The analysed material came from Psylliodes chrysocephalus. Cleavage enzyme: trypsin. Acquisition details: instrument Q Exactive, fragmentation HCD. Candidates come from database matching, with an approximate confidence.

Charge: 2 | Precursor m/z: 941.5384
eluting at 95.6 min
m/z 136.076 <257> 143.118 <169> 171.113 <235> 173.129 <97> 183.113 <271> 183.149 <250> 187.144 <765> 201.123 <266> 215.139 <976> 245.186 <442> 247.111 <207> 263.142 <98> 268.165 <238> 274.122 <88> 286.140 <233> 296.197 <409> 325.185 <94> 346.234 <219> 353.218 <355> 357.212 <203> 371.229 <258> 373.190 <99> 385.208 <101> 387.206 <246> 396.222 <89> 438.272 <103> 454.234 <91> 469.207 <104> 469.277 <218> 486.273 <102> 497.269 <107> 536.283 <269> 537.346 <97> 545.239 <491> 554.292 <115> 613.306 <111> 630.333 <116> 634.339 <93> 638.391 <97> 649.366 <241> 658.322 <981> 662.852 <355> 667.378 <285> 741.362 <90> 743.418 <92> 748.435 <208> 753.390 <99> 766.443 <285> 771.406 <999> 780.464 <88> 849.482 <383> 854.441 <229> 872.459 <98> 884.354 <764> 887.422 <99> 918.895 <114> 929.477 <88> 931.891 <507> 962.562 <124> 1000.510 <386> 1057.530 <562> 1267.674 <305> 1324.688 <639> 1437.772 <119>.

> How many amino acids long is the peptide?
It has 19 residues.

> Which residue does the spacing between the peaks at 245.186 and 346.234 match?
The match is threonine (T): gap 101.048, residue mass 101.048.

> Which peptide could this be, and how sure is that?
IGDVC[Carbamidomethyl]LITGAGPIGLVTLL, probability 0.99

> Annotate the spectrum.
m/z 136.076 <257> [none] 143.118 <169> [a2] 171.113 <235> [b2] 173.129 <97> [none] 183.113 <271> [none] 183.149 <250> [none] 187.144 <765> [none] 201.123 <266> [none] 215.139 <976> [none] 245.186 <442> [y2] 247.111 <207> [none] 263.142 <98> [none] 268.165 <238> [internal GPI] 274.122 <88> [none] 286.140 <233> [b3] 296.197 <409> [none] 325.185 <94> [internal GPIG] 346.234 <219> [y3] 353.218 <355> [none] 357.212 <203> [a4] 371.229 <258> [internal GLVT] 373.190 <99> [internal VC[Carbamidomethyl]L] 385.208 <101> [b4] 387.206 <246> [internal C[Carbamidomethyl]LI] 396.222 <89> [none] 438.272 <103> [none] 454.234 <91> [none] 469.207 <104> [none] 469.277 <218> [none] 486.273 <102> [internal VC[Carbamidomethyl]LI] 497.269 <107> [none] 536.283 <269> [none] 537.346 <97> [none] 545.239 <491> [b5] 554.292 <115> [none] 613.306 <111> [none] 630.333 <116> [none] 634.339 <93> [none] 638.391 <97> [none] 649.366 <241> [none] 658.322 <981> [b6] 662.852 <355> [none] 667.378 <285> [none] 741.362 <90> [none] 743.418 <92> [none] 748.435 <208> [none] 753.390 <99> [b7-H2O] 766.443 <285> [none] 771.406 <999> [b7] 780.464 <88> [none] 849.482 <383> [none] 854.441 <229> [b8-H2O] 872.459 <98> [b8] 884.354 <764> [none] 887.422 <99> [none] 918.895 <114> [none] 929.477 <88> [b9] 931.891 <507> [none] 962.562 <124> [none] 1000.510 <386> [b10] 1057.530 <562> [b11] 1267.674 <305> [b13] 1324.688 <639> [b14] 1437.772 <119> [b15].

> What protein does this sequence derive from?
Sorbitol dehydrogenase (PSYICH_LOCUS7448, A0A9P0CUC1), residues 170 to 188.